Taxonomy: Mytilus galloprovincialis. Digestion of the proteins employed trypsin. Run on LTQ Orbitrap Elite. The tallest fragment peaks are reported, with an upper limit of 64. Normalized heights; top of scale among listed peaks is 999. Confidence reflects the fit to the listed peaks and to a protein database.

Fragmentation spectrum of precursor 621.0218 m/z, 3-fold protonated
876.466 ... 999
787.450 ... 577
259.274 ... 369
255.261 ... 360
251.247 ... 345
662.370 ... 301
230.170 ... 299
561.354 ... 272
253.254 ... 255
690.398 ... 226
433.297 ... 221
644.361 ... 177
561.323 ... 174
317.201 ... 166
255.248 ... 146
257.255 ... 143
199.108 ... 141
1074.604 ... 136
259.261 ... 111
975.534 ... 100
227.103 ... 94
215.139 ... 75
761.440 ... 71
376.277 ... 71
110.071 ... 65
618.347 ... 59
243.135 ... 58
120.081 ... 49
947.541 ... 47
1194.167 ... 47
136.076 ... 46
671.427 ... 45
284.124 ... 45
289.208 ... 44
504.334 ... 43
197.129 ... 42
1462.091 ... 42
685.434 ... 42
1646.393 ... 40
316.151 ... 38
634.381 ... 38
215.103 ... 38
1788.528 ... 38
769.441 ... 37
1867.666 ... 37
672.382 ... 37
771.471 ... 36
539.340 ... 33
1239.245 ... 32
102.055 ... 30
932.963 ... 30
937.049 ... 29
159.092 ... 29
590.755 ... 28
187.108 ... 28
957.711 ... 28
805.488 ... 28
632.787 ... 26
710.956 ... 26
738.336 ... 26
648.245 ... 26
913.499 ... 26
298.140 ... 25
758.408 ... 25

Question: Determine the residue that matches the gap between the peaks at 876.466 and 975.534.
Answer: Here the gap is 99.068, a match for valine (V) with its residue mass of 99.068.

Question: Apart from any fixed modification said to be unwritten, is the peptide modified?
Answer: Yes: a TMT 6/10/11-plex tag on the N-terminus and a TMT 6/10/11-plex tag on K14.

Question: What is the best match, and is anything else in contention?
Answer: (tmt)-SPFTVDVVPEGAGK(tmt)
Confidence: secure

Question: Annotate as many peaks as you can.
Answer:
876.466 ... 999 [b6]
787.450 ... 577 [y6]
259.274 ... 369 [?]
255.261 ... 360 [?]
251.247 ... 345 [?]
662.370 ... 301 [b4]
230.170 ... 299 [cleaved tag]
561.354 ... 272 [y4]
253.254 ... 255 [?]
690.398 ... 226 [y5]
433.297 ... 221 [y2]
644.361 ... 177 [b4-H2O]
561.323 ... 174 [b3]
317.201 ... 166 [b1]
255.248 ... 146 [?]
257.255 ... 143 [?]
199.108 ... 141 [internal-PE-CO]
1074.604 ... 136 [b8]
259.261 ... 111 [?]
975.534 ... 100 [b7]
227.103 ... 94 [internal-PE]
215.139 ... 75 [?]
761.440 ... 71 [b5]
376.277 ... 71 [y1]
110.071 ... 65 [?]
618.347 ... 59 [?]
243.135 ... 58 [?]
120.081 ... 49 [immonium F]
947.541 ... 47 [a7]
1194.167 ... 47 [?]
136.076 ... 46 [?]
671.427 ... 45 [?]
284.124 ... 45 [internal-PEG]
289.208 ... 44 [a1]
504.334 ... 43 [y3]
197.129 ... 42 [internal-VP]
1462.091 ... 42 [?]
685.434 ... 42 [?]
1646.393 ... 40 [?]
316.151 ... 38 [internal-TVD]
634.381 ... 38 [?]
215.103 ... 38 [internal-VD]
1788.528 ... 38 [?]
769.441 ... 37 [y6-H2O]
1867.666 ... 37 [?]
672.382 ... 37 [y5-H2O]
771.471 ... 36 [?]
539.340 ... 33 [?]
1239.245 ... 32 [?]
102.055 ... 30 [immonium E]
932.963 ... 30 [?]
937.049 ... 29 [?]
159.092 ... 29 [?]
590.755 ... 28 [?]
187.108 ... 28 [internal-VD-CO]
957.711 ... 28 [?]
805.488 ... 28 [?]
632.787 ... 26 [?]
710.956 ... 26 [?]
738.336 ... 26 [?]
648.245 ... 26 [?]
913.499 ... 26 [?]
298.140 ... 25 [internal-TVD-H2O]
758.408 ... 25 [?]

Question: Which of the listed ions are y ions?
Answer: y1, y2, y3, y4, y5 and y6.

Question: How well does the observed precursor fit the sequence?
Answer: The calculated m/z equals 621.0206; accordingly, the error equals +2.0 ppm.

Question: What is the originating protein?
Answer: Calponin-homology (CH) domain-containing protein (MGAL_10B092334B, A0A8B6CEG0), residues 1278 to 1291.